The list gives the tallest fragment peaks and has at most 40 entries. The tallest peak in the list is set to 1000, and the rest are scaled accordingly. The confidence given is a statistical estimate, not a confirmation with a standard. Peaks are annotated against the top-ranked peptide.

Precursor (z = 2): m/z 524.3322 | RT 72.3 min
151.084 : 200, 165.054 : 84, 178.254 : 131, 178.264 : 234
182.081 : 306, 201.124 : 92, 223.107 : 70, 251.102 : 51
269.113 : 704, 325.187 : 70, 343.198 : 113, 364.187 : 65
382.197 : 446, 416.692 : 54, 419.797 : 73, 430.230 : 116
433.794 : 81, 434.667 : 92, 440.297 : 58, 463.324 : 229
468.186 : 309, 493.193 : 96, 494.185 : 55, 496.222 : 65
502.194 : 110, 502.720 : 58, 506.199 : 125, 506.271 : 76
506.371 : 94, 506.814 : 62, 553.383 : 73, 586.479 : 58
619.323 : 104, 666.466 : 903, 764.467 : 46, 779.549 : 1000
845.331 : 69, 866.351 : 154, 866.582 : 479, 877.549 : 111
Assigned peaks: 779.549 = b(7), 666.466 = b(6), 269.113 = y(2), 866.582 = b(8), 382.197 = y(3), 182.081 = y(1), 877.549 = y(7), 201.124 = int LS, 433.794 = b(8)++, 553.383 = b(5), 364.187 = y(3)-H2O, 440.297 = b(4), 251.102 = y(2)-H2O, 764.467 = y(6)
Ranked matches:
* VALRLLLSY (confidence 0.99)
Modifications: none | Calculated mass: 1046.6488 Da | Error: +1.0 ppm | From protein: Palmitoyl thioesterase CPT1C (CPT1C, Q8TCG5) | Position in protein: 124-132 | Protein's organism: Homo sapiens | Observed mass: 1046.650 Da

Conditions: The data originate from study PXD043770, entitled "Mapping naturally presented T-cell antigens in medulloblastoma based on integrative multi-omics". Sample organism: Homo sapiens. Sample details: material: brain tumor tissue; clinical group: medulloblastoma; extract: HLA class I immunoprecipitation (W6/32). There was no protease digestion in this experiment. Precursors were fragmented using CID; instrument: Orbitrap Fusion Lumos.